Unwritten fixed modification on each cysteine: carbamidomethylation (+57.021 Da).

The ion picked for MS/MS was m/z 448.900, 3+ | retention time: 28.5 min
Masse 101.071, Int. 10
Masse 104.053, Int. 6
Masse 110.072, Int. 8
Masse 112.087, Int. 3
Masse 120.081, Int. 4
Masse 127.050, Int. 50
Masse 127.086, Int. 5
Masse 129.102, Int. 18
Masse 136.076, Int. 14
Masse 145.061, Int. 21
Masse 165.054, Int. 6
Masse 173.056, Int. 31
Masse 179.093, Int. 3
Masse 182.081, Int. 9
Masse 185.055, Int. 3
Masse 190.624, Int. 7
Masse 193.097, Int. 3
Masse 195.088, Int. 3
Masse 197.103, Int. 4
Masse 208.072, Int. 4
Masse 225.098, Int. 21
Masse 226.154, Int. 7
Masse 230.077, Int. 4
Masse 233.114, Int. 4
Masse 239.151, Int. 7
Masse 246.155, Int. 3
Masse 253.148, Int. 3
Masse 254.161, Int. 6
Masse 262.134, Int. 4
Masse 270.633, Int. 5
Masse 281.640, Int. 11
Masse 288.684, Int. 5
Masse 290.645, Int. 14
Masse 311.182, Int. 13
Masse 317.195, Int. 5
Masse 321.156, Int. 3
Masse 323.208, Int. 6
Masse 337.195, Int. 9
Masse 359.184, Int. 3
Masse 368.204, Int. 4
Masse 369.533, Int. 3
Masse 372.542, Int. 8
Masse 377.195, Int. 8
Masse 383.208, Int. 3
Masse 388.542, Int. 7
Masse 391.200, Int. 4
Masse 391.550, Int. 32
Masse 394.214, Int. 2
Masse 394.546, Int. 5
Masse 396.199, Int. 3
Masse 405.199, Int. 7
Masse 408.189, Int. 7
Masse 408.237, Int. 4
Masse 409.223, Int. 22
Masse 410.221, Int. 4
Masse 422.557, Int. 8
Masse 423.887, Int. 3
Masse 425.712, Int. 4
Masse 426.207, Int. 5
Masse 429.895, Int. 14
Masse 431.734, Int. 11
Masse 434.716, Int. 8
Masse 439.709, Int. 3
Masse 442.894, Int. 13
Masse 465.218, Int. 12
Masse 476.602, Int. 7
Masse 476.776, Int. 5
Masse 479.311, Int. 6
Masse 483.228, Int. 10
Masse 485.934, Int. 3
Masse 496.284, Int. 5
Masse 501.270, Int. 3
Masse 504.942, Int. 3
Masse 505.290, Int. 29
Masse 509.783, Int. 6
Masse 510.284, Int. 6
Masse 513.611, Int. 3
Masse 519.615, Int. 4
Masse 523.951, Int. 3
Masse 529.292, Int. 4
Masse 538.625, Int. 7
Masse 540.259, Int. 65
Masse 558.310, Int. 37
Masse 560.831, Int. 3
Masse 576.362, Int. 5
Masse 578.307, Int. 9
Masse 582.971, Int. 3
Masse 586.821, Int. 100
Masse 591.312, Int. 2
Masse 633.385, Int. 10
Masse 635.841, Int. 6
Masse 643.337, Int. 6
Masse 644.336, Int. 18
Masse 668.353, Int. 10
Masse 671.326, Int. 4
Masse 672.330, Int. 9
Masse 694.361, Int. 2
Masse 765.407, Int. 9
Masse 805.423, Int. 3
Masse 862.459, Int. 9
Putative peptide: GDGPRPPKMARY
Probability: 99%
Monoisotopic mass: 1343.6768 Da | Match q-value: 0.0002 | Protein's organism: Homo sapiens | Neutral mass: 1343.678 Da | Stretches of unproven order: A10-R11
Marked peaks:
586.82 y10++
540.26 y4
558.31 y9++
391.55 y10+++
173.06 b2
409.22 y3
145.06 a2
644.34 y11++
136.08 imm(Y)
429.90 y11+++
290.65 b6++
442.89 prec-H2O+++
311.18 int(GPR)
465.22 b5-H2O
281.64 b6-H2O++
431.73 y7++
668.35 y5
483.23 b5
578.31 y10-NH3++
862.46 y7
765.41 y6
182.08 y1
372.54 y9+++
226.15 int(PK)
510.28 y8++ isotope
323.21 int(PPK)
254.16 int(PR)
509.78 y8++
104.05 imm(M)
479.31 int(RPPK)
426.21 int(DGPR)
576.36 int(PRPPK)
270.63 y4++
230.08 b3
233.11 b5-H2O++
408.24 int(GPRP)
321.16 y2-NH3
383.21 y6++
805.42 b8
359.18 int(MAR)
112.09 imm(R-NH3)
501.27 y8-NH3++
394.21 b8-H2O++

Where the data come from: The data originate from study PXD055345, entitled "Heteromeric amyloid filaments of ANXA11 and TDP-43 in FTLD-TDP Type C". Sample from Homo sapiens. Conditions of this sample: material: prefrontal cortex, sarkosyl-insoluble filament extract; clinical group: FTLD-TDP type C; extract: sarkosyl-insoluble, chymotrypsin digest; fraction: 3. The digest was prepared with chymotrypsin. Run on Q Exactive Plus, fragmented with HCD.